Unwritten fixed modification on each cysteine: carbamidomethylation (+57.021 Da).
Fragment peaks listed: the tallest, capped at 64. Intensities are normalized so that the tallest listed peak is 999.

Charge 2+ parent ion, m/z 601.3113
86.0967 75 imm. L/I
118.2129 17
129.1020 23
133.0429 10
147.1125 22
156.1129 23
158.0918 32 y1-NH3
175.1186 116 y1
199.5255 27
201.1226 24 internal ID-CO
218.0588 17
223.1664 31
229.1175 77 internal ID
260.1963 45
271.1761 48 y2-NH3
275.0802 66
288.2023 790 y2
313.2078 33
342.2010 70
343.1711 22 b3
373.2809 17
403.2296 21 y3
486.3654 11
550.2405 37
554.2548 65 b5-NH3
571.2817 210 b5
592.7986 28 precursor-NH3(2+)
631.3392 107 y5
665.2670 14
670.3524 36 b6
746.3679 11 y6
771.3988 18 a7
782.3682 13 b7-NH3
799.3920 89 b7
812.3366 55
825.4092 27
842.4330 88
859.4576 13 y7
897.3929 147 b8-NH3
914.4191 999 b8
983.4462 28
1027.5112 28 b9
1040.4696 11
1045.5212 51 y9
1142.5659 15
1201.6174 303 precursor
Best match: RGEIDVEDLR 99%
Mods: none | Chemical formula: C49H84N16O19 | Precursor error: -1.5 ppm | Bonds covered: 8 of 9
Likely co-fragmented peptide: CGGLFDSCQR, 2+, precursor 600.25. Ions: b2 218.0588, b3 275.0802, y4 550.2405, y5 665.2670, y6 812.3366

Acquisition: Organism(s): Schistosoma mansoni. Sample conditions: material: esophageal fragment of adult worm; time: adult, 45 days after mouse infection. Peptides were generated by digestion with trypsin. Mass spectrometer: Q Exactive HF.